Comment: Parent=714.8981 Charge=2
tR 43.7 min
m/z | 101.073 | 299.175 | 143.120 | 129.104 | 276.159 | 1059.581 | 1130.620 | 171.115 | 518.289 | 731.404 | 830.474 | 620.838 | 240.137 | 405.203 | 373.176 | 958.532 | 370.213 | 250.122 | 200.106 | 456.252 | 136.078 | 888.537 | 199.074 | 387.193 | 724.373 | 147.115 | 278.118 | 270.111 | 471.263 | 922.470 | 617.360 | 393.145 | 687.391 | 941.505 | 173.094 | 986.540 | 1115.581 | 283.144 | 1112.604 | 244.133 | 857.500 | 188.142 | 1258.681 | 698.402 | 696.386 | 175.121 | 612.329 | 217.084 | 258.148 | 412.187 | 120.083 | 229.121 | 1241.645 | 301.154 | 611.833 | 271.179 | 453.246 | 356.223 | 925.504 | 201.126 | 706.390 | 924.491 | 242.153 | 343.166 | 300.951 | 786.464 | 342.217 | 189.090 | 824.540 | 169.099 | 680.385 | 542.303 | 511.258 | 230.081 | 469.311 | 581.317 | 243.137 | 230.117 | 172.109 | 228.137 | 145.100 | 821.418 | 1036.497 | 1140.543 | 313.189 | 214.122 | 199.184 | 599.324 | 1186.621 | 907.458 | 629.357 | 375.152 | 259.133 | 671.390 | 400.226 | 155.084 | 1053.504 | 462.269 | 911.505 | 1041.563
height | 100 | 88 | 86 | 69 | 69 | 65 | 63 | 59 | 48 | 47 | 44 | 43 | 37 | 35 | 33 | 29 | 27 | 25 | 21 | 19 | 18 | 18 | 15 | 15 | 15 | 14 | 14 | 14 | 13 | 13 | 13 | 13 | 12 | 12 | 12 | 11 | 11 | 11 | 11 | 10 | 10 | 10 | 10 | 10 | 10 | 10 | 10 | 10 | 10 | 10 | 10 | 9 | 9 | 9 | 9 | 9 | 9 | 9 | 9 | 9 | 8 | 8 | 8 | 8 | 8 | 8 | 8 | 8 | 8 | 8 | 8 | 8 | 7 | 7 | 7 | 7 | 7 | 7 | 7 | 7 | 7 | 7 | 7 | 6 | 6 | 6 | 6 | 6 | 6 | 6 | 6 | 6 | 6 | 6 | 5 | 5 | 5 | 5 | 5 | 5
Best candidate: GLQATQVNVLEKE [near certain]
PTMs: none; Formula: C61H105N17O22; Calculated monoisotopic mass: 1427.7620 Da; Mass error: +13.7 ppm; Explained intensity: 63%; Cleavages seen: 10 of 12; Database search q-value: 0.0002; From protein: Cold shock domain-containing protein (RAK27_17735, A0AAW9K3Z0); Position in protein: 57-69; Organism: Carnobacterium maltaromaticum; Measured neutral mass: 1427.782 Da; Residues the ladder does not order: G1-L2, K12-E13
Peak assignments:
  101.073 immonium Q
  299.175 b_3
  143.120 a_2
  276.159 y_2
  1059.581 y_9
  1130.620 y_10
  171.115 b_2
  518.289 y_4
  731.404 y_6
  830.474 y_7
  620.838 y_11-H2O++
  405.203 y_3
  958.532 y_8
  370.213 b_4
  200.106 internal QA
  456.252 internal NVLE
  387.193 y_3-H2O
  471.263 b_5
  617.360 y_5
  941.505 y_8-NH3
  173.094 internal AT
  283.144 internal QAT-H2O
  1112.604 y_10-H2O
  1258.681 y_11
  258.148 y_2-H2O
  1241.645 y_11-NH3
  301.154 internal QAT
  271.179 a_3
  706.390 precursor-NH3++
  242.153 internal LQ
  342.217 a_4
  680.385 b_7-H2O
  581.317 b_6-H2O
  243.137 internal LE
  230.117 internal TQ
  172.109 internal QA-CO
  228.137 internal QV
  145.100 internal AT-CO
  313.189 internal LQA
  214.122 internal VN
  599.324 b_6
  259.133 y_2-NH3
  400.226 internal ATQV
  155.084 internal AT-H2O
  911.505 b_9
  1041.563 y_9-H2O
Probable co-eluting peptide: DTASMTTEELAMK/2 at m/z 714.33, with y_1 147.115, b_2 217.084, y_7 821.418, y_8 922.470, y_9 1053.504, y_10 1140.543

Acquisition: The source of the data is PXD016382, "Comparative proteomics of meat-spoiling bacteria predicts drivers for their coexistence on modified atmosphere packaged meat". Recorded for this sample: material: bacterial cells; medium: meat simulation medium; time: exponential growth phase. Digest: trypsin. MS/MS on Q Exactive HF-X, fragmentation by HCD.